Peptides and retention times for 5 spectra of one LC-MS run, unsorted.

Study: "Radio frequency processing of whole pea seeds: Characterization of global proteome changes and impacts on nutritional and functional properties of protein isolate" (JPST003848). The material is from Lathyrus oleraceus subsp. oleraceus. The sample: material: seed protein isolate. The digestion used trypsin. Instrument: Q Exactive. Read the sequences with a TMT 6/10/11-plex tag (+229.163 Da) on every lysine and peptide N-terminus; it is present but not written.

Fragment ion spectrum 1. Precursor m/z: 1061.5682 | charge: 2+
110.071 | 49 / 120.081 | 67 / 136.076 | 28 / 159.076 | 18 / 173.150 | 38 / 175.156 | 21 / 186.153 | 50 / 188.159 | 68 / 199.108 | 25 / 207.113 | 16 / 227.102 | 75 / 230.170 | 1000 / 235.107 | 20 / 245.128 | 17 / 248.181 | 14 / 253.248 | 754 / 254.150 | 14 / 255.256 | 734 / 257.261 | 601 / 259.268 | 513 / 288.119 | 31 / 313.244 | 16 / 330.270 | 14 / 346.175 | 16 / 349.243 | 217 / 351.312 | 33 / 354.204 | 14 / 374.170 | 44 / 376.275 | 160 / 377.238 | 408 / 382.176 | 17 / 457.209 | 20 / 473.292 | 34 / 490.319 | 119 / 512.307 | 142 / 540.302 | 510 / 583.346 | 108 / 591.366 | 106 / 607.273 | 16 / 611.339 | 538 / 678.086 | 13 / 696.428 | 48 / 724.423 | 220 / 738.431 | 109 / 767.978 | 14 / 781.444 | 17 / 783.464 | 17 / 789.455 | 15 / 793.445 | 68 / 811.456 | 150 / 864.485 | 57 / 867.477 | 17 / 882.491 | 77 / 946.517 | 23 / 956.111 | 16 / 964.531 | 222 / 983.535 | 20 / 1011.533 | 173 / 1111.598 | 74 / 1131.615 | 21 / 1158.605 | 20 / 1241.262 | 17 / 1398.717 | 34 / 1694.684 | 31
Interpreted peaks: 230.170 [intact tag] | 611.339 [b3] | 540.302 [b2] | 377.238 [b1] | 964.531 [y6] | 724.423 [b4] | 349.243 [a1] | 1011.533 [b7] | 376.275 [y1] | 811.456 [b5] | 512.307 [a2] | 490.319 [y2] | 738.431 [y4] | 583.346 [a3] | 591.366 [y3] | 882.491 [b6] | 227.102 [int. PE] | 1111.598 [y7] | 793.445 [b5-H2O] | 120.081 [imm F] | 864.485 [b6-H2O] | 696.428 [a4] | 374.170 [int. EFP] | 1398.717 [y10] | 473.292 [y2-NH3] | 288.119 [int. SAE] | 136.076 [imm Y] | 199.108 [int. PE-CO] | 946.517 [y6-H2O] | 235.107 [int. YA] | 1158.605 [b8] | 983.535 [a7] | 159.076 [int. SA] | 245.128 [int. FP] | 783.464 [a5] | 867.477 [y5] | 207.113 [int. YA-CO]
Sequence: FYAISAEFPEFTNK 0.99
Eluted at 78.8 min

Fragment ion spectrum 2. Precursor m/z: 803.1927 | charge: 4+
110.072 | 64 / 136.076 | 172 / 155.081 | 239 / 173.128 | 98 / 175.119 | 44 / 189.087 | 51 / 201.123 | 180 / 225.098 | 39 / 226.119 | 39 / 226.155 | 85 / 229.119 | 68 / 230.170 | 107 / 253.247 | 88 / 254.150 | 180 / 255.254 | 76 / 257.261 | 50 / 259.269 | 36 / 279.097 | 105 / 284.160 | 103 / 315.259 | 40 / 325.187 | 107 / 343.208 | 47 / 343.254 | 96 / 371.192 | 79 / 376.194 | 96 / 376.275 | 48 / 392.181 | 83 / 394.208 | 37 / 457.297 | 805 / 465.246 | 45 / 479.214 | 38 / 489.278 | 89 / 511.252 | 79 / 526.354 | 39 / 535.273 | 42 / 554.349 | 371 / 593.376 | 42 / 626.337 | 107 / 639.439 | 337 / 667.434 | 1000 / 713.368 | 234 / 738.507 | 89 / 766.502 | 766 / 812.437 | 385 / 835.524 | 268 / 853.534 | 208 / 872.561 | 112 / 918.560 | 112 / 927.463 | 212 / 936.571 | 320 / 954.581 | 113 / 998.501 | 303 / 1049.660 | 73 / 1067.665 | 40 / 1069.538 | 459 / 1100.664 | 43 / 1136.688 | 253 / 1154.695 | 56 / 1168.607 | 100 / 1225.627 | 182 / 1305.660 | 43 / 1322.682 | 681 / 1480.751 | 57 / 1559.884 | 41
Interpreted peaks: 667.434 [b4] | 457.297 [b2] | 766.502 [b5] | 1322.682 [y13] | 1069.538 [y10] | 812.437 [y7] | 554.349 [b3] | 639.439 [a4] | 936.571 [b7-H2O] | 998.501 [y9] | 835.524 [b6-H2O] | 1136.688 [b9-H2O] | 155.081 [int. PG] | 713.368 [y6] | 927.463 [y8] | 853.534 [b6] | 1225.627 [y12] | 201.123 [int. LS] | 254.150 [int. PGV] | 136.076 [imm Y] | 954.581 [b7] | 626.337 [y5] | 325.187 [int. NPL] | 230.170 [intact tag] | 279.097 [int. YD] | 1168.607 [y11] | 173.128 [int. LS-CO] | 343.254 [b1] | 376.194 [y3] | 738.507 [a5] | 489.278 [y4] | 392.181 [int. LYD] | 511.252 [int. PGVAAD] | 1049.660 [b8-H2O] | 229.119 [int. DI] | 110.072 [imm H] | 1480.751 [y15] | 1154.695 [b9] | 189.087 [int. ST] | 175.119 [y1] | 1305.660 [y13-NH3] | 535.273 [y10^2] | 315.259 [a1] | 1067.665 [b8] | 225.098 [int. SH] | 526.354 [a3] | 479.214 [int. SLYD]
Sequence: LNPLVSTLSLYDIAGTPGVAADVSHINSR 0.99
Eluted at 85.9 min

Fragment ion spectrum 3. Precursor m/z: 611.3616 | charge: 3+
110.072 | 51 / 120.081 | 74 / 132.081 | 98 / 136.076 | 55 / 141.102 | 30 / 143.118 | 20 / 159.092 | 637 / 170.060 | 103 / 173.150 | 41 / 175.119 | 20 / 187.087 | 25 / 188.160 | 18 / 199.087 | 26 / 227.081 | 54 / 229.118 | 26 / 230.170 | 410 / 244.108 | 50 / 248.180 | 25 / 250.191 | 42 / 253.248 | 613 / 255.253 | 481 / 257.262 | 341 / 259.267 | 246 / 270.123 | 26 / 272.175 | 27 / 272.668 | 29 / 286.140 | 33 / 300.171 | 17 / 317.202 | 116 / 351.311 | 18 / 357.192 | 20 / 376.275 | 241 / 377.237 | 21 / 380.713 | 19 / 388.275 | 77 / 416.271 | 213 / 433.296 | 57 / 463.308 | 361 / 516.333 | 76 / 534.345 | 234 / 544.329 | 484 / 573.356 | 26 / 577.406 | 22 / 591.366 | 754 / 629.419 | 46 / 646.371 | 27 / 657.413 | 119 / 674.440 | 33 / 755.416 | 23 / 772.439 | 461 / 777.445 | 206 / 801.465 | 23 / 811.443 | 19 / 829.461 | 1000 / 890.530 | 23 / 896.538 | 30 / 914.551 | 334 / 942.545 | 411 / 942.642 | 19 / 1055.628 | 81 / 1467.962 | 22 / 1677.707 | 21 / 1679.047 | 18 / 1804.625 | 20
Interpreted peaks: 829.461 [b6] | 591.366 [y4] | 159.092 [imm W] | 544.329 [b3] | 772.439 [b5] | 942.545 [b7] | 230.170 [intact tag] | 463.308 [y2] | 914.551 [a7] | 376.275 [y1] | 534.345 [y3] | 416.271 [b2] | 777.445 [y5] | 657.413 [b4] | 317.202 [b1] | 1055.628 [b8] | 388.275 [a2] | 516.333 [a3] | 244.108 [int. WG] | 629.419 [a4] | 286.140 [int. LDG] | 272.175 [int. LW-CO] | 229.118 [int. LD] | 573.356 [y4-H2O] | 755.416 [b5-NH3] | 801.465 [a6] | 890.530 [y6] | 357.192 [int. LWG] | 380.713 [y5-NH3^2] | 811.443 [b6-H2O] | 300.171 [int. LW]
Sequence: SVQLDGLLWGASK 0.99
Eluted at 74.0 min

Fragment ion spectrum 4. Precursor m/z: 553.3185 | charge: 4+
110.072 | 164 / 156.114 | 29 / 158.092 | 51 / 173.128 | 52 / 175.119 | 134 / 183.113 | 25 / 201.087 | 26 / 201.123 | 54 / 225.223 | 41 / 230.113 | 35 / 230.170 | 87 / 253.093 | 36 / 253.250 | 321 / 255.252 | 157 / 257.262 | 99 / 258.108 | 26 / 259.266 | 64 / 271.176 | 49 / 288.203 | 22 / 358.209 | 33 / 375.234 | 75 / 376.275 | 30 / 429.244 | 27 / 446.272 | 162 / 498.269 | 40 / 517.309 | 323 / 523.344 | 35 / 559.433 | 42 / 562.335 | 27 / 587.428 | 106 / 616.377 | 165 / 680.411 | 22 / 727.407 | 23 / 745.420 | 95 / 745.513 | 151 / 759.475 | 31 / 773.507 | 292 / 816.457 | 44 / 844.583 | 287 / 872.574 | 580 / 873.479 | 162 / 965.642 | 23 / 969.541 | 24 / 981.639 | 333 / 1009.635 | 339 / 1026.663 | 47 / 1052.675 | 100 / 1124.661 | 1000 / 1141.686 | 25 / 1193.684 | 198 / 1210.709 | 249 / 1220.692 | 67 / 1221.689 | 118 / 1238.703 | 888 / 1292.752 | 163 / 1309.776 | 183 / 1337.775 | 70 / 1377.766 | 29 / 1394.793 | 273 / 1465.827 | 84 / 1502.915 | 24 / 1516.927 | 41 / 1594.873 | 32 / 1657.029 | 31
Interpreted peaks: 1124.661 [b5] | 1238.703 [b6] | 872.574 [b3] | 1009.635 [b4] | 981.639 [a4] | 517.309 [y5] | 773.507 [b2] | 844.583 [a3] | 1394.793 [b8] | 1210.709 [a6] | 1309.776 [a7] | 616.377 [y6] | 110.072 [imm H] | 446.272 [y4] | 873.479 [y9] | 745.513 [a2] | 175.119 [y1] | 587.428 [b1] | 745.420 [y7] | 230.170 [intact tag] | 1465.827 [b9] | 375.234 [y3] | 1337.775 [b7] | 1220.692 [b6-H2O] | 201.123 [int. SL] | 173.128 [int. SL-CO] | 158.092 [y1-NH3] | 271.176 [y2-NH3] | 816.457 [y8] | 559.433 [a1] | 253.093 [int. HD] | 230.113 [int. AAS] | 358.209 [y3-NH3] | 1594.873 [b10] | 1377.766 [b8-NH3] | 429.244 [y4-NH3] | 258.108 [int. GAE] | 201.087 [int. AE] | 183.113 [int. SL-H2O] | 727.407 [y7-H2O] | 288.203 [y2]
Sequence: KWVHDNVGAEVAASLR 0.99
Eluted at 50.3 min

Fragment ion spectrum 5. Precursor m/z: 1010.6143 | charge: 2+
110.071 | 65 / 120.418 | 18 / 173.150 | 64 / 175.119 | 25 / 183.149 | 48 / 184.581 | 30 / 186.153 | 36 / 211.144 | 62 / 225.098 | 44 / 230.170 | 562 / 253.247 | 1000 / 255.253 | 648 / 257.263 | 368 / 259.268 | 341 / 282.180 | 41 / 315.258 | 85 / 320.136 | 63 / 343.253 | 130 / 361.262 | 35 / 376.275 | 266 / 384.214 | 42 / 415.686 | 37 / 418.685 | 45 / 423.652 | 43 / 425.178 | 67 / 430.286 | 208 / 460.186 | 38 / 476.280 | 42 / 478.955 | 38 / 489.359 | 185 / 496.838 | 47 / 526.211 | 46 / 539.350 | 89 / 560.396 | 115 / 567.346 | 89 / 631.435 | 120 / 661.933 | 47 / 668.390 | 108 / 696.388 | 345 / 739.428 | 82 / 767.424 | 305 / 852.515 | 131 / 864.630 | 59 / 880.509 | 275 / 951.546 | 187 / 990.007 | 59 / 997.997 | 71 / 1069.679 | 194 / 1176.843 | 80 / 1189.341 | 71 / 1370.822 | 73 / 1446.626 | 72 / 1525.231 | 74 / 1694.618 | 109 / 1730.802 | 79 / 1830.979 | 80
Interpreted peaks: 230.170 [intact tag] | 696.388 [b4] | 767.424 [b5] | 880.509 [b6] | 376.275 [y1] | 430.286 [b2] | 1069.679 [y8] | 951.546 [b7] | 489.359 [y2] | 852.515 [a6] | 343.253 [b1] | 631.435 [y4] | 560.396 [y3] | 668.390 [a4] | 567.346 [b3] | 539.350 [a3] | 315.258 [a1] | 739.428 [a5] | 425.178 [int. SHEA] | 110.071 [imm H] | 476.280 [b7^2] | 282.180 [int. LAP]
Sequence: LSHEALAPLVEAALK 0.99
Eluted at 69.8 min